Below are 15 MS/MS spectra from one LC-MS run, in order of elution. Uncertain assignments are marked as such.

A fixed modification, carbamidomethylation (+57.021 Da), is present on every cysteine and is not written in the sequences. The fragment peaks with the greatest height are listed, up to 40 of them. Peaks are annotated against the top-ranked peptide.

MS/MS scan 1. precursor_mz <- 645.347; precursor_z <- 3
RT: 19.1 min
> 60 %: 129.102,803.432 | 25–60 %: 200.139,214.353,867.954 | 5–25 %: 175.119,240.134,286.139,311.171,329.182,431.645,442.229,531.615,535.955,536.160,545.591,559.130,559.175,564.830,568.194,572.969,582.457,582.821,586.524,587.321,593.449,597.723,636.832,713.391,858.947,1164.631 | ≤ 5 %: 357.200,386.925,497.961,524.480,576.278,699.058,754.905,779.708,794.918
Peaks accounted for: 175.12 y1; 200.14 b2; 311.17 b3-H2O; 329.18 b3; 357.20 y6^2+; 442.23 KEPS internal; 535.96 y14^3+; 582.82 y10^2+; 713.39 y6; 754.91 y13^2+; 794.92 y14-NH3^2+; 803.43 y14^2+; 858.95 y15-H2O^2+; 867.95 y15^2+; 1164.63 y10
Top hit: AKEPSEKPPEKPSKPER (prob. 0.90)
Backbone bonds with an ion: 6 of 16 | Order not fixed by the main ion series: A1-K2, S5-K7, P8-K11, P12-E16

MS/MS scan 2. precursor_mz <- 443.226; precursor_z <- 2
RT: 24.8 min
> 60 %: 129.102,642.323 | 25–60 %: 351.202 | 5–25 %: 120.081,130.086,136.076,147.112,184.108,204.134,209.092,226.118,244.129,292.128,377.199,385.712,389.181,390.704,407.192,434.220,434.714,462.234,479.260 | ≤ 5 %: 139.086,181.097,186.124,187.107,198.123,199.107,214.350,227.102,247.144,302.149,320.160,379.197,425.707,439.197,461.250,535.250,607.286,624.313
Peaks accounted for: 120.08 immonium F; 129.10 y1-H2O; 130.09 y1-NH3; 136.08 immonium Y; 147.11 y1; 186.12 y2-H2O; 187.11 y2-NH3; 204.13 y2; 226.12 b2-H2O; 227.10 b2-NH3; 244.13 b2; 292.13 YQ internal; 351.20 y3; 377.20 y6-NH3^2+; 379.20 a3; 385.71 y6^2+; 389.18 b3-H2O; 407.19 b3; 434.22 parent-H2O^2+; 434.71 parent-NH3^2+; 439.20 YQF internal; 461.25 y4-H2O; 462.23 y4-NH3; 479.26 y4; 535.25 b4; 642.32 y5
Top hit: DKYQFGK (prob. 0.99)
Backbone bonds with an ion: 6 of 6 | Order not fixed by the main ion series: none

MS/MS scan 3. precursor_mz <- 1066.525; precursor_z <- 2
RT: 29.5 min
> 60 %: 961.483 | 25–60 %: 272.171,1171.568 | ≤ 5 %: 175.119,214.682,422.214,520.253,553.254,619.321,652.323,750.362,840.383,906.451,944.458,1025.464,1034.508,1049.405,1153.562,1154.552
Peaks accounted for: 175.12 y1; 652.32 y11^2+; 906.45 b16-NH3^2+; 944.46 y8-NH3; 961.48 y8; 1153.56 b10-H2O; 1154.55 b10-NH3; 1171.57 b10
Top hit: QTLEDLEEGRTTVDQIER (prob. 0.60)

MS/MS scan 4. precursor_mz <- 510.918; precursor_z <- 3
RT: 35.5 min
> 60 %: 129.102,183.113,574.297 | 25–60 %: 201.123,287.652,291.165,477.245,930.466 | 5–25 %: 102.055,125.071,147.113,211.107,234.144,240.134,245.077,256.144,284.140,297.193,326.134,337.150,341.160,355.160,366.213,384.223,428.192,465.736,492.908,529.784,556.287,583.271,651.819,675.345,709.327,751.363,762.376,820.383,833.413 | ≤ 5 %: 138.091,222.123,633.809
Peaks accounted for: 102.06 a1; 129.10 y1-H2O; 147.11 y1; 201.12 a2; 211.11 b2-H2O; 234.14 y2; 245.08 DE internal; 256.14 PW-CO internal; 284.14 PW internal; 287.65 y5^2+; 291.17 y3; 297.19 KPA internal; 326.13 b3-H2O; 341.16 b6-NH3^2+; 384.22 KPAS internal; 428.19 PWGS internal; 465.74 y9^2+; 477.25 y4; 529.78 y10^2+; 556.29 y5-H2O; 574.30 y5; 583.27 b5-H2O; 651.82 y12^2+; 675.35 y6; 751.36 b7-H2O; 762.38 y7; 833.41 y8; 930.47 y9
Top hit: EVDEKPASTPWGSK (prob. 0.99)
Backbone bonds with an ion: 11 of 13 | Order not fixed by the main ion series: E1-V2, D3-E4

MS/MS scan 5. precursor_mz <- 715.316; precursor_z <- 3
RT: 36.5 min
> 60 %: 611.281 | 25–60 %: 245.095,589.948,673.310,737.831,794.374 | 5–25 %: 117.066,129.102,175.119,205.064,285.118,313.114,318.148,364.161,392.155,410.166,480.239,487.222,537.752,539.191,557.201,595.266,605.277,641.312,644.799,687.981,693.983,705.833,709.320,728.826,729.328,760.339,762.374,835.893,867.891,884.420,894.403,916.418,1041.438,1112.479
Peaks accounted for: 175.12 y1; 245.10 PM(ox) internal; 285.12 a4; 313.11 b4; 392.16 b5-H2O; 410.17 b5; 480.24 y8^2+; 487.22 PM(ox)IE internal; 537.75 y9^2+; 539.19 b6-H2O; 557.20 b6; 595.27 y10^2+; 641.31 y12-CH4SO^2+; 644.80 y11^2+; 673.31 y12^2+; 693.98 parent-CH4SO^3+; 705.83 y13-CH4SO^2+; 728.83 y13-H2O^2+; 729.33 y13-H2O^2+ M+1; 737.83 y13^2+; 760.34 y6; 762.37 y14-CH4SO^2+; 794.37 y14^2+; 835.89 y15-CH4SO^2+; 867.89 y15^2+; 884.42 y16-CH4SO^2+; 916.42 y16^2+
Top hit: (pyro)-QGGSPM(ox)IEGVDDAKEM(ox)AHTR (prob. 0.99)
Backbone bonds with an ion: 11 of 19 | Order not fixed by the main ion series: Q1-S4, A13-K14, E15-T19

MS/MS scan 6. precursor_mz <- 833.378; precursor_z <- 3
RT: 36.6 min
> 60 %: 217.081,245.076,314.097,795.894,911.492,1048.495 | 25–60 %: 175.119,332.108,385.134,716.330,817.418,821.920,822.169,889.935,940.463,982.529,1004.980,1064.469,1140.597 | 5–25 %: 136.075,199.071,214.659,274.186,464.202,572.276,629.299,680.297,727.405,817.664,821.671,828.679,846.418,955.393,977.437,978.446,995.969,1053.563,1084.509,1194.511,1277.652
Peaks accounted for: 175.12 y1; 217.08 a2; 245.08 b2; 274.19 y2; 314.10 b3-H2O; 332.11 b3; 385.13 b4-H2O; 727.41 y6; 795.89 y15^2+; 846.42 y16^2+; 889.94 y17^2+; 911.49 y8; 940.46 y18^2+; 982.53 y9; 995.97 y19-H2O^2+; 1004.98 y19^2+; 1048.50 y20^2+; 1053.56 y10; 1140.60 y11; 1277.65 y12
Top hit: DESASETSTPSEHSAAPSPQVEVR (prob. 0.99)
Backbone bonds with an ion: 16 of 23 | Order not fixed by the main ion series: D1-E2, P10-E12, P17-S18, P19-E22
Probably mixed in: QDHPSSM(ox)GVYGQESGGFSGPGENR/3 at m/z 832.69, with 572.28 y5; 629.30 y6; 716.33 y7; 955.39 b9; 977.44 y10; 1064.47 y11

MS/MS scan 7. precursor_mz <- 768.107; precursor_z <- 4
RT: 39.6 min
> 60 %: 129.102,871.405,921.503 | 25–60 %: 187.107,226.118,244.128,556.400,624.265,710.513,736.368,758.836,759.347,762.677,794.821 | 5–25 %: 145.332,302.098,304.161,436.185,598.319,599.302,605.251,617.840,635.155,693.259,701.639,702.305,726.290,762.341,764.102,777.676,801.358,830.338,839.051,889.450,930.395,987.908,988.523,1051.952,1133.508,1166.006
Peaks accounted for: 187.11 a2; 304.16 y2; 701.64 y17^3+; 726.29 y11^2+; 777.68 y19^3+; 794.82 y12^2+; 801.36 y20^3+; 830.34 y13^2+; 839.05 y21^3+; 871.41 y22^3+; 930.40 y15^2+; 987.91 y16^2+; 1051.95 y17^2+; 1166.01 y19^2+
Top hit: DVDKPLAIDKDSLAHQDTCENDREER (prob. 0.90)
Backbone bonds with an ion: 11 of 25 | Order not fixed by the main ion series: D1-K4, I8-D9, S12-L13, Q16-E24, E25-R26

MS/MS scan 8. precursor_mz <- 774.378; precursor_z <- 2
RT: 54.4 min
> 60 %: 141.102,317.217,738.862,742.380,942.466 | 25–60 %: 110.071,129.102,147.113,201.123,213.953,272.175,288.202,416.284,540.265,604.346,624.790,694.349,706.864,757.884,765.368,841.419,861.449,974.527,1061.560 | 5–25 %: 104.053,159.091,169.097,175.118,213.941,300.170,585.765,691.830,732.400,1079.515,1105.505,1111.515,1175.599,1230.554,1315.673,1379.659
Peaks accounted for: 104.05 immonium M; 129.10 y1-H2O; 141.10 a2; 147.11 y1; 169.10 b2; 201.12 SL internal; 317.22 y3; 416.28 y4; 604.35 y6; 706.86 y14-CH4SO^2+; 732.40 y7; 738.86 y14^2+; 742.38 parent-CH4SO^2+; 765.37 parent-H2O^2+; 861.45 y8; 974.53 y9; 1061.56 y10; 1175.60 y11; 1379.66 y13
Top hit: APGM(ox)NSLEQGMVGLK (prob. 0.99)
Backbone bonds with an ion: 11 of 14 | Order not fixed by the main ion series: G3-M4, G10-M11, G13-L14

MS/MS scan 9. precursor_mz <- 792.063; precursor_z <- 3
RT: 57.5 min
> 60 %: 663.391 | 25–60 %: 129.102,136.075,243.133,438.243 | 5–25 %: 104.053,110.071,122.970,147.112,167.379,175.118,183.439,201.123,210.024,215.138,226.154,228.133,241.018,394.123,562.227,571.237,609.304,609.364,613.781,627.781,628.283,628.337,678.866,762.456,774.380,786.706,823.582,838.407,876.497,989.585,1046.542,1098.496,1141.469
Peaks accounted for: 104.05 immonium M; 110.07 immonium H; 129.10 y1-H2O; 136.08 immonium Y; 147.11 y1; 215.14 TL internal; 226.15 PK internal; 228.13 LN internal; 394.12 b3; 438.24 y4; 562.23 b9-H2O^2+; 571.24 b9^2+; 627.78 b10^2+; 628.28 b10^2+ M+1; 663.39 y6; 762.46 y7; 876.50 y8; 989.59 y9; 1141.47 b9
Top hit: YDDLKEEM(ox)TLMLNVPKPGHK (prob. 0.85)
Backbone bonds with an ion: 9 of 19 | Order not fixed by the main ion series: Y1-D3, L4-T9, P15-K16, P17-H19

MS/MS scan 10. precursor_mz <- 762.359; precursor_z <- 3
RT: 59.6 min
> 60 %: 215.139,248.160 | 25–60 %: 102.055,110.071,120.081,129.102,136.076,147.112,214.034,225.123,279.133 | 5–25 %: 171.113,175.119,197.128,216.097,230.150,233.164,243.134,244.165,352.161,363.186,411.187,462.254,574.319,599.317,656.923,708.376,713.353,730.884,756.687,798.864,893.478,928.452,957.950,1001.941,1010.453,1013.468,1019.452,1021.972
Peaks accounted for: 102.06 a1; 110.07 immonium H; 120.08 immonium F; 129.10 y1-H2O; 147.11 y1; 171.11 GL internal; 215.14 a2; 216.10 NT internal; 225.12 b2-H2O; 230.15 y2-H2O; 243.13 b2; 248.16 y2; 352.16 HVD internal; 363.19 y3; 411.19 b4-H2O; 462.25 y4; 599.32 y5; 713.35 y6; 756.69 parent-NH3^3+; 798.86 y14^2+; 928.45 y8; 1010.45 b18-H2O^2+; 1013.47 y18-NH3^2+; 1019.45 b18^2+; 1021.97 y18^2+
Top hit: ELEGLFHTIDSDNTNHVDTK (prob. 0.90)
Backbone bonds with an ion: 9 of 19 | Order not fixed by the main ion series: E1-L2, E3-F6, H7-D12, N13-T14

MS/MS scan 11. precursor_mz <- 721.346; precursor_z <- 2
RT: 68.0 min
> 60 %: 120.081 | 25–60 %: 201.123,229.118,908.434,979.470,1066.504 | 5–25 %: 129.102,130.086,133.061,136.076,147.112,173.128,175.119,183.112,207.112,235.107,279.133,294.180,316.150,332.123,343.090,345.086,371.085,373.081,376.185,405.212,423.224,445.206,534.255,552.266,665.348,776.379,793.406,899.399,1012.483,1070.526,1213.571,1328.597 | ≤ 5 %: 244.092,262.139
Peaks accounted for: 120.08 immonium F; 129.10 y1-H2O; 130.09 y1-NH3; 147.11 y1; 201.12 a2; 207.11 FS-CO internal; 229.12 b2; 235.11 FS internal; 244.09 DQ internal; 294.18 y2; 376.19 b3; 405.21 y3-H2O; 423.22 y3; 445.21 b4-H2O; 534.26 b5; 552.27 y4; 665.35 y5; 776.38 y6-NH3; 793.41 y6; 908.43 y7; 979.47 y8; 1066.50 y9; 1213.57 y10; 1328.60 y11
Top hit: IDFSADQIEEFK (prob. 0.99)
Backbone bonds with an ion: 11 of 11 | Order not fixed by the main ion series: none

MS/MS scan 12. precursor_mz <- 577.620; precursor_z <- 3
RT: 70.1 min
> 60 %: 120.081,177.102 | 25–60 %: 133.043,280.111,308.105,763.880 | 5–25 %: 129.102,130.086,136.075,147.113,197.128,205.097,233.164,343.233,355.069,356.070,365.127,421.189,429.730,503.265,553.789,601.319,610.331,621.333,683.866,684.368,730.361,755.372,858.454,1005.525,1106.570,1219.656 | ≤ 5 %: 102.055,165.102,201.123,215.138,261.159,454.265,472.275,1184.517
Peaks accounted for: 102.06 immonium E; 120.08 immonium F; 129.10 y1-H2O; 130.09 y1-NH3; 133.04 immonium C(cam); 147.11 y1; 177.10 a2; 197.13 PV internal; 205.10 b2; 215.14 IT internal; 233.16 FI-CO internal; 261.16 FI internal; 280.11 FC-CO internal; 308.11 FC internal; 343.23 y3; 365.13 b3; 421.19 CFI internal; 429.73 y7^2+; 454.27 y4-H2O; 472.28 y4; 503.27 y8^2+; 553.79 y9^2+; 601.32 y5; 610.33 y10^2+; 683.87 y11^2+; 684.37 y11^2+ M+1; 730.36 y6; 755.37 y12-NH3^2+; 763.88 y12^2+; 858.45 y7; 1005.53 y8; 1106.57 y9; 1219.66 y10
Top hit: GFCFITFKEEEPVK (prob. 0.99)
Backbone bonds with an ion: 11 of 13 | Order not fixed by the main ion series: G1-F2, P12-V13

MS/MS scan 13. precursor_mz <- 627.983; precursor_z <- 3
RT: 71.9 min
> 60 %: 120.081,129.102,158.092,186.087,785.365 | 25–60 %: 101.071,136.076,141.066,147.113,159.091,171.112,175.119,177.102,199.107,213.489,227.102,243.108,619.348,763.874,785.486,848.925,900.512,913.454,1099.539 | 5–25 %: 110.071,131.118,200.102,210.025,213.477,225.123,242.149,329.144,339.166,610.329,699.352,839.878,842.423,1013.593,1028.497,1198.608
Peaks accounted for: 101.07 immonium Q; 120.08 immonium F; 129.10 y1-H2O; 147.11 y1; 158.09 a2; 159.09 immonium W; 171.11 GI internal; 186.09 b2; 200.10 AQ internal; 242.15 AGI internal; 243.11 b3; 329.14 EAQ internal; 339.17 b4-NH3; 699.35 y11^2+; 763.87 y12^2+; 785.37 y6; 848.93 y14^2+; 913.45 y7; 1099.54 y8; 1198.61 y9
Top hit: NAGIEAQVWKPSFCFK (prob. 0.99)
Backbone bonds with an ion: 9 of 15 | Order not fixed by the main ion series: N1-A2, A6-Q7, P11-F15

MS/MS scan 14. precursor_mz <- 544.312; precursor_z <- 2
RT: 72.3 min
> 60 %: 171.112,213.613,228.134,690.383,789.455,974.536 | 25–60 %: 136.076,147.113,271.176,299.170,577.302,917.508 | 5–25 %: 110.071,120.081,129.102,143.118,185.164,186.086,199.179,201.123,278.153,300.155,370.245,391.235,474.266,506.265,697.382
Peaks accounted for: 129.10 y1-H2O; 143.12 a2; 147.11 y1; 171.11 b2; 278.15 y2; 391.24 y3; 697.38 b7; 917.51 y8
Top hit: VAPETKAIMK (prob. 0.90)
Backbone bonds with an ion: 4 of 9 | Order not fixed by the main ion series: V1-A2, P3-A7

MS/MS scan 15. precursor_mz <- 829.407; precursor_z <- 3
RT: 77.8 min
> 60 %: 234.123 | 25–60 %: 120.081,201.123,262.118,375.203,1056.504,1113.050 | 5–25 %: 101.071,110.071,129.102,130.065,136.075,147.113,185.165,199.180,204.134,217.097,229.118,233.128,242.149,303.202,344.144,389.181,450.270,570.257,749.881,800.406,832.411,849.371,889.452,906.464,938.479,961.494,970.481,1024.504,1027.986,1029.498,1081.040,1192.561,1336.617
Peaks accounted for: 101.07 immonium Q; 120.08 immonium F; 129.10 y1-H2O; 136.08 immonium Y; 147.11 y1; 204.13 y2; 234.12 a2; 242.15 LQ internal; 262.12 b2; 303.20 y3; 375.20 b3; 450.27 y4; 800.41 y14-CH4SO^2+; 832.41 y14^2+; 938.48 y16-CH4SO^2+; 970.48 y16^2+; 1024.50 y18-CH4SO^2+; 1027.99 y17^2+; 1056.50 y18^2+; 1113.05 y19^2+
Top hit: NFIGDYIGM(ox)EERPELQQFVGK (prob. 0.90)
Backbone bonds with an ion: 9 of 20 | Order not fixed by the main ion series: N1-F2, Y6-I7, G8-Q17

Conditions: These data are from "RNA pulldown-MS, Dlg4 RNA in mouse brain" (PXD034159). The sample originates from Mus musculus. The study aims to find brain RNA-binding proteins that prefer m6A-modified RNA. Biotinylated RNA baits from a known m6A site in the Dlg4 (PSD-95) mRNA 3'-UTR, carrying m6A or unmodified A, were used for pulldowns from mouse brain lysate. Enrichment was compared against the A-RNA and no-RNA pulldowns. Sample details: material: brain lysate; extract: RNA pulldown eluate (biotin elution). The digest was prepared with trypsin. The measurements were made on Q Exactive HF.